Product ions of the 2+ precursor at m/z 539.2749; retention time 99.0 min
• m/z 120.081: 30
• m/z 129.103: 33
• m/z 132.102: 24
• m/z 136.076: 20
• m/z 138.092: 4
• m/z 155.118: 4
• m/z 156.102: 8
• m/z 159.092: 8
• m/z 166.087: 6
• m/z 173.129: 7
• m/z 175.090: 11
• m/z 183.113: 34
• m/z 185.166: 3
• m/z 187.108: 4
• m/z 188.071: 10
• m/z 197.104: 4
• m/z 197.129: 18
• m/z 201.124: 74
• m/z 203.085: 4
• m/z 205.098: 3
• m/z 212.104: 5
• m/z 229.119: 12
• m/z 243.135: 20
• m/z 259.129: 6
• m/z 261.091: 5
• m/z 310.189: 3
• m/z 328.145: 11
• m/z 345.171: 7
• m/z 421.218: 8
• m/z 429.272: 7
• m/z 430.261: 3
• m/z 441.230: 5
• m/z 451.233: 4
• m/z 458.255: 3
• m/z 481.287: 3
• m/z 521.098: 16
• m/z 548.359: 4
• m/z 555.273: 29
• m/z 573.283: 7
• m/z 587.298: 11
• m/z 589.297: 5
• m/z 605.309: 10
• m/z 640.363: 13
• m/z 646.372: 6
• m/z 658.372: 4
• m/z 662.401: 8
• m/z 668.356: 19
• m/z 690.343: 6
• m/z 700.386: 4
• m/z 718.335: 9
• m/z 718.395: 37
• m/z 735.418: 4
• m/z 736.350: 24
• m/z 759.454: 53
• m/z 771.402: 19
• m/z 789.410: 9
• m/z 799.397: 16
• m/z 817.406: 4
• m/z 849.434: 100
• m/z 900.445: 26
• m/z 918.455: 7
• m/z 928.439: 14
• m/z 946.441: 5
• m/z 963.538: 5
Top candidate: EVMGRLMEI
ID confidence: very high
Runners-up: n/a
PTMs: none | Formula: C45H80N12O14S2 | Precursor mass error: -0.5 ppm | Explained intensity: 43% | Bonds covered: 5 of 8 | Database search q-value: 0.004 | Source protein: Stalled ribosome sensor GCN1 (GCN1, Q92616) | Taxon: Homo sapiens | Precursor neutral mass: 1076.535 Da
Fragment assignments:
• m/z 120.081: 30 = none
• m/z 129.103: 33 = none
• m/z 132.102: 24 = y1
• m/z 136.076: 20 = none
• m/z 138.092: 4 = none
• m/z 155.118: 4 = none
• m/z 156.102: 8 = none
• m/z 159.092: 8 = none
• m/z 166.087: 6 = none
• m/z 173.129: 7 = none
• m/z 175.090: 11 = none
• m/z 183.113: 34 = none
• m/z 185.166: 3 = none
• m/z 187.108: 4 = none
• m/z 188.071: 10 = none
• m/z 197.104: 4 = none
• m/z 197.129: 18 = none
• m/z 201.124: 74 = a2
• m/z 203.085: 4 = none
• m/z 205.098: 3 = none
• m/z 212.104: 5 = none
• m/z 229.119: 12 = b2
• m/z 243.135: 20 = y2-H2O
• m/z 259.129: 6 = none
• m/z 261.091: 5 = int(ME)
• m/z 310.189: 3 = none
• m/z 328.145: 11 = none
• m/z 345.171: 7 = int(MGR)
• m/z 421.218: 8 = none
• m/z 429.272: 7 = none
• m/z 430.261: 3 = none
• m/z 441.230: 5 = none
• m/z 451.233: 4 = none
• m/z 458.255: 3 = int(MGRL)
• m/z 481.287: 3 = none
• m/z 521.098: 16 = none
• m/z 548.359: 4 = none
• m/z 555.273: 29 = b5-H2O
• m/z 573.283: 7 = b5
• m/z 587.298: 11 = none
• m/z 589.297: 5 = none
• m/z 605.309: 10 = none
• m/z 640.363: 13 = none
• m/z 646.372: 6 = none
• m/z 658.372: 4 = none
• m/z 662.401: 8 = none
• m/z 668.356: 19 = b6-H2O
• m/z 690.343: 6 = none
• m/z 700.386: 4 = y6-H2O
• m/z 718.335: 9 = none
• m/z 718.395: 37 = y6
• m/z 735.418: 4 = none
• m/z 736.350: 24 = none
• m/z 759.454: 53 = none
• m/z 771.402: 19 = none
• m/z 789.410: 9 = a7
• m/z 799.397: 16 = b7-H2O
• m/z 817.406: 4 = b7
• m/z 849.434: 100 = y7
• m/z 900.445: 26 = none
• m/z 918.455: 7 = none
• m/z 928.439: 14 = b8-H2O
• m/z 946.441: 5 = none
• m/z 963.538: 5 = none

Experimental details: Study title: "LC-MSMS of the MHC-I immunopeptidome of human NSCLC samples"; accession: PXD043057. The specimen is from Homo sapiens. The sample: material: lung tumor tissue; clinical group: non-small cell lung carcinoma; extract: MHC class I immunoprecipitation (W6/32), eluted peptides. No protease digestion was performed before the peptides were measured. Spectrometer: orbitrap.